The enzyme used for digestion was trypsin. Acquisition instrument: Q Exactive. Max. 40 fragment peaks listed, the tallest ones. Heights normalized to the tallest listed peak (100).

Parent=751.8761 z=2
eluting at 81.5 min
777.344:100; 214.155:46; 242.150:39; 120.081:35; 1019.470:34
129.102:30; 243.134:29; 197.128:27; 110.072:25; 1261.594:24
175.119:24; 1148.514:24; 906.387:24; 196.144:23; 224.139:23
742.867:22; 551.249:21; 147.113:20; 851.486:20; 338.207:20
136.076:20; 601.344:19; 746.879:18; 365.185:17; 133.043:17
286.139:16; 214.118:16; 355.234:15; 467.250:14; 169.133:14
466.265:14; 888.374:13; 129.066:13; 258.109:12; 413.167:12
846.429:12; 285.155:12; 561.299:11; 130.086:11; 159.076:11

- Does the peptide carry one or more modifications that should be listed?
  No, nothing to report.

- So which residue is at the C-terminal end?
  The residue is lysine (K).

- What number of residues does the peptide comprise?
  Peptide length = 13 residues.

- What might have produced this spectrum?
  * QLLELEPEGESMK	0.99

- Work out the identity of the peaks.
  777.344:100 y7+; 214.155:46 a2+; 242.150:39 b2+; 120.081:35 unknown; 1019.470:34 y9+
129.102:30 y1-H2O+; 243.134:29 int. LE; 197.128:27 unknown; 110.072:25 unknown; 1261.594:24 y11+
175.119:24 unknown; 1148.514:24 y10+; 906.387:24 y8+; 196.144:23 unknown; 224.139:23 b2-H2O+
742.867:22 precursor-H2O++; 551.249:21 y5+; 147.113:20 y1+; 851.486:20 unknown; 338.207:20 b3-NH3+
136.076:20 unknown; 601.344:19 unknown; 746.879:18 unknown; 365.185:17 y3+; 133.043:17 unknown
286.139:16 unknown; 214.118:16 unknown; 355.234:15 b3+; 467.250:14 b4-NH3+; 169.133:14 unknown
466.265:14 b4-H2O+; 888.374:13 y8-H2O+; 129.066:13 unknown; 258.109:12 unknown; 413.167:12 int. EPEG
846.429:12 unknown; 285.155:12 unknown; 561.299:11 unknown; 130.086:11 y1-NH3+; 159.076:11 unknown

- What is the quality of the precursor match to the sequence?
  The theoretical value, m/z 751.8740, yields a relative error of +2.8 ppm.